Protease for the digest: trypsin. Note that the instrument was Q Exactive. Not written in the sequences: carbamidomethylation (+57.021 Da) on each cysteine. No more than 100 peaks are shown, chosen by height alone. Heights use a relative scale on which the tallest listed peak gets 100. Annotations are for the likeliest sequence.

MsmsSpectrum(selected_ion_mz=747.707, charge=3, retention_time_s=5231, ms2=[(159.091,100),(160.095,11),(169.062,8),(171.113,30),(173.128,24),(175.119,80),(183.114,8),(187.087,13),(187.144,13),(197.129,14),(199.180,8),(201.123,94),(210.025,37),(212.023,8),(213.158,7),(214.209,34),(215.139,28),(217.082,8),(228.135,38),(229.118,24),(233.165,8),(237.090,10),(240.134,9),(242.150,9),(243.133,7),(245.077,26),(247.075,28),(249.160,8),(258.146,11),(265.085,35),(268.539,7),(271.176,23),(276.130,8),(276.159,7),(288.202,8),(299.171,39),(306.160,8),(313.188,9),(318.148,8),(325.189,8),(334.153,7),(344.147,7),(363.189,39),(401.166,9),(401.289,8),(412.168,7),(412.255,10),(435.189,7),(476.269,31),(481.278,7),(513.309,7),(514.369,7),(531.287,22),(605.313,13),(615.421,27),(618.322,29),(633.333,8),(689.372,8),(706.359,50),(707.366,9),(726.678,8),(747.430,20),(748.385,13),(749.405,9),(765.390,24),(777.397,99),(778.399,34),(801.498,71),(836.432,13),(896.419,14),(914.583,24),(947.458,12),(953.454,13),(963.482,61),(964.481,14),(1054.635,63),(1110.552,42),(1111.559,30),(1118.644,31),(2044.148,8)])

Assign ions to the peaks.
mz,ion
276.159,y2
363.189,y3
476.269,y4
605.313,y5
706.359,y6
777.397,y7
963.482,y8
1110.552,y9
171.113,b2
228.135,b3
299.171,b4
412.255,b5
513.309,b6
258.146,y2-H2O
271.176,a4
242.150,int. GAI
344.147,int. VDE
159.091,imm(W)
160.095,imm(W) 13C
707.366,y6 13C
778.399,y7 13C
964.481,y8 13C
1111.559,y9 13C

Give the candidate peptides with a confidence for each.
AVGAITVDEFQFWATELSEK 99%

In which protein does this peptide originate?
Uncharacterized protein (DPMN_186670, A0A9D4DQ24), residues 218 to 237.